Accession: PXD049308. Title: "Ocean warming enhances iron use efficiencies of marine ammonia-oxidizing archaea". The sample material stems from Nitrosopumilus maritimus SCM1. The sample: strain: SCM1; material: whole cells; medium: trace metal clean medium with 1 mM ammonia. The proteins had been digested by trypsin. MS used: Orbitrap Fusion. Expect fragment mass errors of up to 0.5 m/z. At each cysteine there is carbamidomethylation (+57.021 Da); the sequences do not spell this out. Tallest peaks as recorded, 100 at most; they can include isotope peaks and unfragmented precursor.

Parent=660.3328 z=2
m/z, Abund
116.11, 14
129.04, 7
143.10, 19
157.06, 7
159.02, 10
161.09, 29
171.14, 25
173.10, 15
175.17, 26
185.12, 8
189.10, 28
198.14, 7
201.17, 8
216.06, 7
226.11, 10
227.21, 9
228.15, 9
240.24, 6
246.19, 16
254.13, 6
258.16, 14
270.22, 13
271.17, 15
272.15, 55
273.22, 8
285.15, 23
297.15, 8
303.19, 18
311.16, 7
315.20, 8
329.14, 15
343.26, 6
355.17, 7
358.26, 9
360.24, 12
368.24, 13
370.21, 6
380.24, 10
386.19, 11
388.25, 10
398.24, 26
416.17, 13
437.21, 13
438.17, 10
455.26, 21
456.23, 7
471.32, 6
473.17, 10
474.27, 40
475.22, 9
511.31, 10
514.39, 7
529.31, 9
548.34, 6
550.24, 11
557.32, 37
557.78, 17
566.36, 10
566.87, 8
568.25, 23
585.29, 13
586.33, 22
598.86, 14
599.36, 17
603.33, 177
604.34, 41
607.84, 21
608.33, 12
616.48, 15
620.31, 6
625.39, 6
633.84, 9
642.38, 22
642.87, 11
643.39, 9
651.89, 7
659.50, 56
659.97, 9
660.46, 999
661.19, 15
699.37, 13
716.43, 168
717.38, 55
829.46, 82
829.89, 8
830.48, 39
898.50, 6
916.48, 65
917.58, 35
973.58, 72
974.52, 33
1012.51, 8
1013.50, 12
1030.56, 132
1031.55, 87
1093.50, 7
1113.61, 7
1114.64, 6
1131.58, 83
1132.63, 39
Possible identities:
#1 STTGGSLIENNAR, confident, 99%
Theoretical neutral mass: 1318.6477 Da | Precursor mass error: +2.5 ppm | Intensity explained: 44% | Protein's organism: Nitrosopumilus maritimus
Fragment matches: 161.09 a2, 171.14 b2-18, 175.17 y1, 189.10 b2, 228.15 y2-18, 246.19 y2, 272.15 b3-18, 329.14 b4-18, 343.26 y3-17, 360.24 y3, 386.19 b5-18, 473.17 b6-18, 474.27 y4, 475.22 y4 iso1, 557.32 y11-18^2+, 566.36 y11^2+, 585.29 y5-18, 603.33 y5, 604.34 b7, 607.84 y12-18^2+, 716.43 y6, 829.46 y7, 898.50 y8-18, 916.48 y8, 917.58 y8 iso1, 973.58 y9, 974.52 y9 iso1, 1012.51 y10-18, 1013.50 y10-17, 1030.56 y10, 1031.55 y10 iso1, 1113.61 y11-18, 1114.64 y11-18 iso1, 1131.58 y11, 1132.63 y11 iso1